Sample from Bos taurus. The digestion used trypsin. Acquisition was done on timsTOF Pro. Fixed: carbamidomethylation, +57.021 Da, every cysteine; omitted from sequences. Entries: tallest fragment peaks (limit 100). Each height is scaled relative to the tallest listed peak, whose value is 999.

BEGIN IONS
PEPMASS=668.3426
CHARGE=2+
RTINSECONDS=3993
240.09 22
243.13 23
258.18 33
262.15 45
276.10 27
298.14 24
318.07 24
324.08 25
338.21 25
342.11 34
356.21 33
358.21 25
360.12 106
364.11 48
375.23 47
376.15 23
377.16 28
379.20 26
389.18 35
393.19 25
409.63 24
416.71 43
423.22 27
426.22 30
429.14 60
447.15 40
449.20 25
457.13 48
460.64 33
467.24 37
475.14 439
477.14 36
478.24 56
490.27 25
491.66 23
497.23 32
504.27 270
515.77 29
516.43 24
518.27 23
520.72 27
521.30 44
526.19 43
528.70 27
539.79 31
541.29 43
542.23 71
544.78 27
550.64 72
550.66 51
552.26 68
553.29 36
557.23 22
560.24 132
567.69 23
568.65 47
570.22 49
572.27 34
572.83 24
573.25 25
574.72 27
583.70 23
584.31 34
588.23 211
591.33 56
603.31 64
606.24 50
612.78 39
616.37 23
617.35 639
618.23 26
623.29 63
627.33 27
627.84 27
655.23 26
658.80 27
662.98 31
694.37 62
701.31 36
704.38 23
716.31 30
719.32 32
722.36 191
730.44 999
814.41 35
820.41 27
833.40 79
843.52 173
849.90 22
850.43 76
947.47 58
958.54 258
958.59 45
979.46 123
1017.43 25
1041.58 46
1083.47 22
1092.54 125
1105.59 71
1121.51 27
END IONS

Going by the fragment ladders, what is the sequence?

The neutral mass is 1334.671 Da for the 2+ precursor at m/z 668.3426.

The y series goes from the C-terminus, and its starting value is water plus a proton (19.018):
y2 262.15: +243.13 = a gap consistent with D + K, or R + S
y3 375.23: +113.08 = L/I
y4 504.27: +129.04 = E
y5 617.35: +113.08 = L/I
y6 730.44: +113.09 = L/I
y7 843.52: +113.08 = L/I
y8 958.54: +115.02 = D
y9 1105.59: +147.05 = M(+15.99)
From the last y ion up to MH+: 230.09 = a gap consistent with E + T

b series from the N-terminal end, starting value H+ (1.007):
b 606.24: +605.23 = an open gap
b 719.32: +113.08 = L/I

The steps fix (230.09 Da)M(ox)DLLLEL(243.13 Da), where a mass stands for residues that they leave open. I and L are not distinguished.

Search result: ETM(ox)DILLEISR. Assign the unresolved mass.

ET accounts for the 230.09 gap (calc. 230.090).
SR accounts for the 243.13 gap (calc. 243.133).
Peptide mass: 1334.675 Da (calculated).

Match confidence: firm
Fragment matches: y2 at 262.15; y3-NH3 at 358.21; b3-H2O at 360.12; internal TM(ox)D at 364.11; y3 at 375.23; internal M(ox)DI at 376.15; b4-H2O at 475.14; y4 at 504.27; y9-CH4SO++ at 521.30; y9-NH3++ at 544.78; y9++ at 553.29; b5-H2O at 588.23; b5 at 606.24; y5 at 617.35; b6-H2O at 701.31; b6 at 719.32; y6 at 730.44; b7-H2O at 814.41; y7 at 843.52; y8 at 958.54; y9-CH4SO at 1041.58; y9 at 1105.59
Probable co-eluting peptide: ELLEQVAEFEK (2+, m/z 667.84): b2 at 243.13; b3 at 356.21; y3 at 423.22; y4 at 552.26; y6 at 722.36; y7 at 850.43; y8 at 979.46; y9 at 1092.54